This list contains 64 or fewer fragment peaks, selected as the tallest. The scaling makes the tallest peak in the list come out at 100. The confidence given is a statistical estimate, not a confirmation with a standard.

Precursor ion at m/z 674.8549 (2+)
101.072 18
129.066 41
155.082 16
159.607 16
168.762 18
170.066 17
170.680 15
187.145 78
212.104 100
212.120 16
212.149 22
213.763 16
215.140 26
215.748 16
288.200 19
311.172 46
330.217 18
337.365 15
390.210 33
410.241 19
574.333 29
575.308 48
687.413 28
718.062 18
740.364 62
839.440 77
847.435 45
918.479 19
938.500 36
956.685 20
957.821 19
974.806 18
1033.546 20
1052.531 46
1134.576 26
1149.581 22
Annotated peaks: 212.149 [y2+ +GK[Label:13C(6)15N(2)]] | 740.364 [y6+] | 839.440 [y7+ +V] | 938.500 [y8+ +V] | 1052.531 [y9+ +N] | 1149.581 [y10+ +P] | 575.308 [y10++] | 129.066 [b2+ +GA] | 101.072 [a2+] | 311.172 [internal-PNV] | 410.241 [internal-PNVV]
Shortlist:
1. GAAPNVVYTYTGK[Label:13C(6)15N(2)]	0.99
PTMs: a heavy SILAC label on K13 | Precursor mass error: +2.8 ppm | Cleavages seen: 7 of 12 | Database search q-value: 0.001 | Protein's organism: Homo sapiens | Order not fixed by the main ion series: G1-A2, Y8-T11, G12-K13

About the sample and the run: Derived from Homo sapiens. Digestion: trypsin. Mass spectrometer: Q Exactive. Fragmentation method: HCD.